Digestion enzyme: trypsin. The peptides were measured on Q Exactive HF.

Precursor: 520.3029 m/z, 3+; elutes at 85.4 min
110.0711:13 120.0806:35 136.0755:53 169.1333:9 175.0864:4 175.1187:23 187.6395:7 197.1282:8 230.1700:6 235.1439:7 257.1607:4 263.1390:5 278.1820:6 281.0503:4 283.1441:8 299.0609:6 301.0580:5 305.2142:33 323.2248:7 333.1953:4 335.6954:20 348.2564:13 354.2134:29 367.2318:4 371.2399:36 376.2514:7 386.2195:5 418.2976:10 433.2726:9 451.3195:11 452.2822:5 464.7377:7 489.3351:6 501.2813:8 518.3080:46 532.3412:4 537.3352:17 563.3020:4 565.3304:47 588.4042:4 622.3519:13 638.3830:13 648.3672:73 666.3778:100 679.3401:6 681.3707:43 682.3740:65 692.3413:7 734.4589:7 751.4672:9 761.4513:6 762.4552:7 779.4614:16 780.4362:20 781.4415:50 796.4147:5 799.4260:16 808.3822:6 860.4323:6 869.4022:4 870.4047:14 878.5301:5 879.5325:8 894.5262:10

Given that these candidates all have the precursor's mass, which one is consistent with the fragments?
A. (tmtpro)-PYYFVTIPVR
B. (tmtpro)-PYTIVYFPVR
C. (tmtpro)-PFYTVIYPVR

Option B.

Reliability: 0.99
Peaks accounted for: [(666.3778, "b3"), (648.3672, "b3-H2O"), (136.0755, "Imm-Y"), (565.3304, "b2"), (518.3080, "y4"), (681.3707, "y5"), (371.2399, "y3"), (120.0806, "Imm-F"), (305.2142, "intact tag"), (354.2134, "y3-NH3"), (175.1187, "y1"), (780.4362, "y6"), (537.3352, "a2"), (779.4614, "b4"), (638.3830, "a3"), (751.4672, "a4"), (169.1333, "internal-PV-CO"), (501.2813, "y4-NH3"), (197.1282, "internal-PV"), (235.1439, "internal-VY-CO"), (761.4513, "b4-H2O"), (263.1390, "internal-VY"), (878.5301, "b5"), (257.1607, "y2-NH3")]